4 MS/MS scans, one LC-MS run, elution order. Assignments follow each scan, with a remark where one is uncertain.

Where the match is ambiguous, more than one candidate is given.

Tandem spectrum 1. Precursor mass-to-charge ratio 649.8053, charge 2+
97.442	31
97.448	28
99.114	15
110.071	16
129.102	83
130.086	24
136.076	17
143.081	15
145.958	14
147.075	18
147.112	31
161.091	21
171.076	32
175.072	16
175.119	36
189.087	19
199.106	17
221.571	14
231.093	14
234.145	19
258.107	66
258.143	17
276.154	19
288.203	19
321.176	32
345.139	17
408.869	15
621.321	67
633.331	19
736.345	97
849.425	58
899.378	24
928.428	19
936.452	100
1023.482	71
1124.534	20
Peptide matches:
1. SSTSSIDSNVSSK - very strong
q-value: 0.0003
Order not shown by the fragments: S8-V10
Ion assignments:
129.102 y1-H2O
130.086 y1-NH3
147.075 a2
147.112 y1
161.091 internal ST-CO
171.076 internal ST-H2O
175.072 b2
189.087 internal ST
234.145 y2
258.107 b3-H2O
321.176 y3
345.139 b4-H2O
621.321 y6
736.345 y7
849.425 y8
936.452 y9
1023.482 y10
1124.534 y11

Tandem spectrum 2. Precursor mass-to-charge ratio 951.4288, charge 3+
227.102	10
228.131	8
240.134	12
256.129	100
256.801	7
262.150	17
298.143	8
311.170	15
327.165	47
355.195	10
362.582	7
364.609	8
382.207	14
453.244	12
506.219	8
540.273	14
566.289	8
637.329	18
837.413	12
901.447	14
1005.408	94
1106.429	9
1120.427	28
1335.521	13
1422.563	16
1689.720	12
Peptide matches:
1. [Acetyl]-AAAAPAAAAASPEAPAVSGSADPETGDEDSR - strong
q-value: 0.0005
Order not shown by the fragments: A1-A3, P5-A7, A9-A14, P15-V17, G19-A21, P23-D27, E28-D29, S30-R31
Ion assignments:
227.102 internal PE
228.131 a3
240.134 internal AAP
256.129 b3
262.150 y2
311.170 internal AAAP
327.165 b4
355.195 internal PAVS
382.207 internal PAAAA
453.244 internal PAAAAA
506.219 y4
566.289 b7
637.329 b8
1005.408 y9
1120.427 y10
1335.521 y13
1422.563 y14
1689.720 y17

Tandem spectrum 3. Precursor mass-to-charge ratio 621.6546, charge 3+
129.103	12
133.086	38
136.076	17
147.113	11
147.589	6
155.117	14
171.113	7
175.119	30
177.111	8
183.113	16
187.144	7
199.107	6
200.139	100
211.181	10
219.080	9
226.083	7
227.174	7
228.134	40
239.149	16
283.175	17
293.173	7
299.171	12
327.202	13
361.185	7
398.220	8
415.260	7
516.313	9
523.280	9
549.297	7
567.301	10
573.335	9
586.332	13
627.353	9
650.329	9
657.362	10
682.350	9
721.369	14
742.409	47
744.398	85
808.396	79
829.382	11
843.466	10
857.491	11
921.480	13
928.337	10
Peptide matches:
1. NIANPTAM[Oxidation]LLSATNM[Oxidation]LR - very strong
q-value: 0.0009
Order not shown by the fragments: N1-I2, N4-A7, T13-L16
Ion assignments:
171.113 internal PT-CO
175.119 y1
199.107 internal PT
200.139 a2
219.080 internal AM[Oxidation]
227.174 internal LL
228.134 b2
299.171 b3
361.185 y6^2
586.332 y5-CH4SO
650.329 y5
657.362 y6-CH4SO
682.350 b7
721.369 y6
744.398 y7-CH4SO
808.396 y7
829.382 b8
921.480 y8

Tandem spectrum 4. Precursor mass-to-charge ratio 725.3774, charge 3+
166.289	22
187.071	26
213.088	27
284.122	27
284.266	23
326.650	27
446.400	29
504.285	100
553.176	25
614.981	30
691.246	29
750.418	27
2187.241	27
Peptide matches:
1. GEPDAAPLSAPAFSLVFPM[Oxidation]LK - weak
Ion assignments:
187.071 b2
213.088 internal PD
284.122 b3
504.285 y4
750.418 y6

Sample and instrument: Species: Mus musculus. Proteins were proteolysed with trypsin. Instrument used: Q Exactive Plus. Fragmentation used: HCD.